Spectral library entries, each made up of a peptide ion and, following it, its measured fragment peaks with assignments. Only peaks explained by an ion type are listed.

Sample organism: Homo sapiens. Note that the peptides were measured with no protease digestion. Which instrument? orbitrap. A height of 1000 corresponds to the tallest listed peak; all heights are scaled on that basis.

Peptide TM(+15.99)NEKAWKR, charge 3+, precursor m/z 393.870
(159.092 : 90) "imm W"
(175.119 : 1000) "y1+"
(185.093 : 141) "b2-CH4SO+"
(303.214 : 185) "y2+"
(489.295 : 437) "y3+"
(560.332 : 680) "y4+"
(688.427 : 450) "y5+"
(799.464 : 233) "y6-H2O+"
(817.472 : 257) "y6+"
(914.489 : 170) "y7-NH3+"
(931.511 : 298) "y7+"
(1014.547 : 247) "y8-CH4SO+"
(1078.544 : 149) "y8+"
Confidence: 0.99